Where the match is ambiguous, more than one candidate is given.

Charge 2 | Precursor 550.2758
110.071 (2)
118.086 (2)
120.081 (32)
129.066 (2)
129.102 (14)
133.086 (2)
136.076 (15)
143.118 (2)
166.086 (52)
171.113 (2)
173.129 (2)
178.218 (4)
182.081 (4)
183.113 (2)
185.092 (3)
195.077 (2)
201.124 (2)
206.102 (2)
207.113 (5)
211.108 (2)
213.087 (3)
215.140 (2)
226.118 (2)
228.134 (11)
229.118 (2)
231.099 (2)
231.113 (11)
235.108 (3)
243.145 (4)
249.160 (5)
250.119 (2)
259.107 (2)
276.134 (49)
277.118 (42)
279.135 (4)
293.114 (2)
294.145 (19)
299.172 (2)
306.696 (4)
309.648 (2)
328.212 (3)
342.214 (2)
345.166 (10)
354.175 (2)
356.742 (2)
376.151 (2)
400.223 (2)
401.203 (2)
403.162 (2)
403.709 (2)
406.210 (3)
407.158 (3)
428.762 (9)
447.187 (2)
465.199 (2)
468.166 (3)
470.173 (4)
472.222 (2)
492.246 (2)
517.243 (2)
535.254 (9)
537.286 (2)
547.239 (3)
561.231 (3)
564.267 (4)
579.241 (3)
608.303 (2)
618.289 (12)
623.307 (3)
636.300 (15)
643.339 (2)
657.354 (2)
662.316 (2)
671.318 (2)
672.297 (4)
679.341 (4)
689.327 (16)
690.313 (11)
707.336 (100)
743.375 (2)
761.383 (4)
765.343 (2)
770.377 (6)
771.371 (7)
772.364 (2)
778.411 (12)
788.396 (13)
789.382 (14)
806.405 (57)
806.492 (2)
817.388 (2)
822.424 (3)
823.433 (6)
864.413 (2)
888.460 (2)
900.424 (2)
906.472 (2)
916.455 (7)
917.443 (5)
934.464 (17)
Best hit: KNYETAVQF (99%)
PTMs: none
Calculated mass: 1098.5346 Da
Intensity explained: 75%
Bonds covered: 7 of 8
Observed mass: 1098.537 Da
Peaks accounted for:
  120.081 immonium F
  136.076 immonium Y
  143.118 internal-AV-CO
  166.086 y1
  171.113 internal-AV
  213.087 internal-ET-H2O
  226.118 b2-NH3
  228.134 internal-VQ
  231.099 internal-ET
  243.145 b2
  276.134 y2-H2O
  277.118 y2-NH3
  293.114 internal-YE
  294.145 y2
  299.172 internal-AVQ
  309.648 b5-H2O 2+
  345.166 b6-H2O 2+
  354.175 b6 2+
  400.223 internal-TAVQ
  401.203 internal-ETAV
  403.709 b7 2+
  406.210 b3
  407.158 internal-NYE
  465.199 internal-YETA
  517.243 b4-H2O
  535.254 b4
  608.303 a5
  618.289 b5-H2O
  636.300 b5
  679.341 a6
  689.327 b6-H2O
  690.313 b6-NH3
  707.336 b6
  778.411 a7
  788.396 b7-H2O
  789.382 b7-NH3
  806.405 b7
  906.472 a8
  916.455 b8-H2O
  917.443 b8-NH3
  934.464 b8

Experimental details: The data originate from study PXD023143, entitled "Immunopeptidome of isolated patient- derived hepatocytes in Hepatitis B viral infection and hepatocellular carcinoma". The sample was sourced from Homo sapiens. Peptides analyzed as is, no protease digest. Fragmentation by HCD; spectra measured on Orbitrap Fusion Lumos.